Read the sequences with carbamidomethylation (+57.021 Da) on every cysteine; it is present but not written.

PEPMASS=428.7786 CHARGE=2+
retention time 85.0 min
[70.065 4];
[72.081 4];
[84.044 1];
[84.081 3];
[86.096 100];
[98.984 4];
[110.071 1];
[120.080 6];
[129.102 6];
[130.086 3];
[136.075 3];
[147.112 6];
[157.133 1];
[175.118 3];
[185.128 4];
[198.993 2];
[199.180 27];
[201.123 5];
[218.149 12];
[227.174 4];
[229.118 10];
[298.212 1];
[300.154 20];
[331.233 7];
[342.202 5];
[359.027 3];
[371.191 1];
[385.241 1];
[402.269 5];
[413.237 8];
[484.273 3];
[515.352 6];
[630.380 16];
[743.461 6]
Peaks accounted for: 86.096 is immonium L/I | 199.180 is a2 | 300.154 is int. DLA | 630.380 is y6 | 218.149 is y2 | 229.118 is int. LD | 413.237 is int. LDLA | 331.233 is y3 | 129.102 is y1-H2O | 515.352 is y5 | 743.461 is y7 | 147.112 is y1 | 342.202 is b3 | 402.269 is y4 | 201.123 is y2-NH3 | 227.174 is b2 | 185.128 is int. LA | 84.081 is immonium K-NH3 | 130.086 is y1-NH3 | 157.133 is int. LA-CO | 298.212 is int. LAL | 385.241 is y4-NH3
Sequence: LLDLALAK
Confidence: 0.99
Other contenders: nothing close
Formula: C40H73N9O11
Precursor mass error: -0.4 ppm
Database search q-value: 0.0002
From protein: TDRD1_4_6_7 (MEDL_51101, A0A8S3TYJ0)
Residues: 450-457
Precursor neutral mass: 855.543 Da

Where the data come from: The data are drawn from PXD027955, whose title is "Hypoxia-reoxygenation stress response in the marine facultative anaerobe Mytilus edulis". The sample derives from Mytilus edulis. Experimental condition: material: digestive gland mitochondria; extract: phosphoprotein enrichment; treatment: normoxic control. For digestion, trypsin was used. Recorded on Q Exactive.